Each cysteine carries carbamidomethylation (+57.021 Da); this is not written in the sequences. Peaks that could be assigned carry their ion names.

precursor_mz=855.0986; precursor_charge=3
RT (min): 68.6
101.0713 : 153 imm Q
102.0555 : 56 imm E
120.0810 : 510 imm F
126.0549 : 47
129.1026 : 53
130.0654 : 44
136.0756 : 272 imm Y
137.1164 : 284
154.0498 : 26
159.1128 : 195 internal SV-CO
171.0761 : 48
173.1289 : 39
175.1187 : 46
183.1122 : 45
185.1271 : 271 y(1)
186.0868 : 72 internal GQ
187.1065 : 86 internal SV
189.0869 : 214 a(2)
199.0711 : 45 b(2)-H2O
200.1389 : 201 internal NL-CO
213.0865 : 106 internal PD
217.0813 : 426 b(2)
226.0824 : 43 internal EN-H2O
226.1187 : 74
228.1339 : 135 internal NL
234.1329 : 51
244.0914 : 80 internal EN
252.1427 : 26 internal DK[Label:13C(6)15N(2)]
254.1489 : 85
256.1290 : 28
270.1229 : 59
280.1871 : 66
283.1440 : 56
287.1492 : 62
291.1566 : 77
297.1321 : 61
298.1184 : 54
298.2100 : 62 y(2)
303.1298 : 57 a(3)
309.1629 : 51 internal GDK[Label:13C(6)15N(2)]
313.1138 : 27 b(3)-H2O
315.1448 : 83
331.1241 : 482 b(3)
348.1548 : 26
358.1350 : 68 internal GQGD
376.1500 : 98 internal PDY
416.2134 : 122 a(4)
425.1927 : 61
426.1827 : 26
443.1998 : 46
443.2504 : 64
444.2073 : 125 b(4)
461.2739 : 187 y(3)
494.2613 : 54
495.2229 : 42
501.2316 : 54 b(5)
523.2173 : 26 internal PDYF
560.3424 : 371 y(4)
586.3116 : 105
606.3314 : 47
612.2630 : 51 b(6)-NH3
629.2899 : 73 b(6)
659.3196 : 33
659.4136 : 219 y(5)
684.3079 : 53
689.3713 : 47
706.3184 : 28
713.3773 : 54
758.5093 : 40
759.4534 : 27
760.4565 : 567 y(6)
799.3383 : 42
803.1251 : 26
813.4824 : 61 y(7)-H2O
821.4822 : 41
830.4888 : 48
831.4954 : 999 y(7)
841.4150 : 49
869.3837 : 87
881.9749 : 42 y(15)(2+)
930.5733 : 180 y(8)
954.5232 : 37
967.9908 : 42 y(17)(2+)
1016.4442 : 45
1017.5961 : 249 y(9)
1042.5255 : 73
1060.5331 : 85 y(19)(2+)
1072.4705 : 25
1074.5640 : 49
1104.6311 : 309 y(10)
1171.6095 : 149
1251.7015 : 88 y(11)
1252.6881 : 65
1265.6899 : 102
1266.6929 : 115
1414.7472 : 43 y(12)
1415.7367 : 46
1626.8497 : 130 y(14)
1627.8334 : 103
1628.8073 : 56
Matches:
1) SENLGQGDK[Label:13C(6)15N(2)]PDYFSSVATVVYLR[Label:13C(6)15N(4)] (0.99)
Elemental formula: C101[13C]12H173N23[15N]6O38
Error: +0.7 ppm
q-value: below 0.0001
From protein: Replication protein A 70 kDa DNA-binding subunit (RPA1, P27694)
Protein positions: 450-472
Organism: Homo sapiens
Stretches of unproven order: S1-E2, G7-D8, P10-D11

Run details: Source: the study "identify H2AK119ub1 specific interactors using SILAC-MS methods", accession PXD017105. The sample under study is from Homo sapiens. Digestion enzyme: trypsin. For these measurements the instrument was Q Exactive and fragmentation was done by HCD.